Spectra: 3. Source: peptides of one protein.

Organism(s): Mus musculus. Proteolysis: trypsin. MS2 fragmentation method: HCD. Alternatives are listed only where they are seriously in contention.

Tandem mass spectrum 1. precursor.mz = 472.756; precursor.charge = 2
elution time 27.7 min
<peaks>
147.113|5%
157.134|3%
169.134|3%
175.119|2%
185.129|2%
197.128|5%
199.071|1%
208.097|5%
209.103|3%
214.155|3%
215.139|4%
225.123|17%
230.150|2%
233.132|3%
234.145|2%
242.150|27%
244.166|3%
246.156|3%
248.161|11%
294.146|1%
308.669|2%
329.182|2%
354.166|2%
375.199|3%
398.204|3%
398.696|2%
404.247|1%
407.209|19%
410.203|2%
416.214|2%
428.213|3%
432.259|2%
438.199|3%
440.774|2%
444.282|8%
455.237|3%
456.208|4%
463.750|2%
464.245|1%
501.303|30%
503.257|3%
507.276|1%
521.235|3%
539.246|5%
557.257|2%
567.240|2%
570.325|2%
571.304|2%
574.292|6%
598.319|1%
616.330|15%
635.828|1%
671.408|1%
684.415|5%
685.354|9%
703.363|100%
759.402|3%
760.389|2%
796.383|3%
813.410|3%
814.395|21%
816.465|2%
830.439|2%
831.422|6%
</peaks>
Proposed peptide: LQSN[Deamidated]GPVTK
Certainty: very strong
Other possibilities: n/a
Peak annotations:
mz,ion
147.113,y1+
248.161,y2+
444.282,y4+
501.303,y5+
616.330,y6+
308.669,y6++
703.363,y7+
831.422,y8+
416.214,y8++
242.150,b2+
329.182,b3+
230.150,y2-H2O+
598.319,y6-H2O+
685.354,y7-H2O+
813.410,y8-H2O+
814.395,y8-NH3+
407.209,y8-H2O++
225.123,b2-NH3+
214.155,a2+
463.750,parent-H2O++
464.245,parent-NH3++
169.134,internal PV-CO
197.128,internal PV

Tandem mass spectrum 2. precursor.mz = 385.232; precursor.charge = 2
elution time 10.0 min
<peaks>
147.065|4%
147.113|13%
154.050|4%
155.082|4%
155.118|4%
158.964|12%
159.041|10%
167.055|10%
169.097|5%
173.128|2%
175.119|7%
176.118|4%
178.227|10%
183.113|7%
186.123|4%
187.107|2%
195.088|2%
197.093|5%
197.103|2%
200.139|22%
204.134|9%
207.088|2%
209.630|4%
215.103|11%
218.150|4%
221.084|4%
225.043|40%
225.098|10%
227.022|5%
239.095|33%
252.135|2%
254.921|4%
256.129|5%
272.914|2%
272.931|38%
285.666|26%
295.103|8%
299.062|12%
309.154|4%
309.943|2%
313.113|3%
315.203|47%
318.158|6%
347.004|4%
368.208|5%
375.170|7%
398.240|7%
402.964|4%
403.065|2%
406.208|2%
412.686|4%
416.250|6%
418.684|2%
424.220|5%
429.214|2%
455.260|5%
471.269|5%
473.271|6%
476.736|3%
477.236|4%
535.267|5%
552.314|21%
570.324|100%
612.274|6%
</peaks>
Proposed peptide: AKPGTPAK
Certainty: very strong
Other possibilities: n/a
Peak annotations:
mz,ion
147.113,y1+
218.150,y2+
315.203,y3+
416.250,y4+
473.271,y5+
570.324,y6+
285.666,y6++
200.139,b2+
455.260,b5+
552.314,b6+
398.240,y4-H2O+
183.113,b2-NH3+
169.097,b4-NH3++
155.082,internal PG
256.129,internal PGT
424.220,internal PGTPA

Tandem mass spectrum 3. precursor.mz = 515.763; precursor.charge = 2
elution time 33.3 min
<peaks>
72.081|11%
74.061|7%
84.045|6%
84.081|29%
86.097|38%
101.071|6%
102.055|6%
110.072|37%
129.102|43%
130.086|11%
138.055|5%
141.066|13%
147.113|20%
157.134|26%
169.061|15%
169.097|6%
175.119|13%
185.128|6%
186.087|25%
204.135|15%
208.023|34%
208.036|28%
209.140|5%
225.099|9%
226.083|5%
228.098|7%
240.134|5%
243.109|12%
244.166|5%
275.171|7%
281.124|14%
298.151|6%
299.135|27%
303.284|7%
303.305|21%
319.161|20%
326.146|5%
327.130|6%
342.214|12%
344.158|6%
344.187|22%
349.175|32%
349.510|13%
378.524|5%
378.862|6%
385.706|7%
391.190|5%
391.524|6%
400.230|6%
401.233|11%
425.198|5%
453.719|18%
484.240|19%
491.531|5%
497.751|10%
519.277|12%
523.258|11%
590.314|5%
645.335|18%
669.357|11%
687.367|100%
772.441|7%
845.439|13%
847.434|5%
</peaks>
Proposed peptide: ANGTPASLN[Deamidated]GK
Certainty: very strong
Other possibilities: n/a
Peak annotations:
mz,ion
147.113,y1+
204.135,y2+
319.161,y3+
519.277,y5+
590.314,y6+
687.367,y7+
344.187,y7++
845.439,y9+
186.087,b2+
243.109,b3+
344.158,b4+
129.102,y1-H2O+
130.086,y1-NH3+
669.357,y7-H2O+
385.706,y8-H2O++
169.061,b2-NH3+
225.099,b3-H2O+
226.083,b3-NH3+
326.146,b4-H2O+
327.130,b4-NH3+
484.240,internal PASLN[Deamidated]
74.061,imm. T
84.081,imm. K-NH3
86.097,imm. L/I

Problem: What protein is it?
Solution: Nucleolar and coiled-body phosphoprotein 1 (Nolc1, E9Q5C9).

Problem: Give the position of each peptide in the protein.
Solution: LQSNGPVTK (69-77), AKPGTPAK (208-215), ANGTPASLNGK (548-558).

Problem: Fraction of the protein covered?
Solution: Residues covered: 28; residues in the protein: 702; coverage: 4%.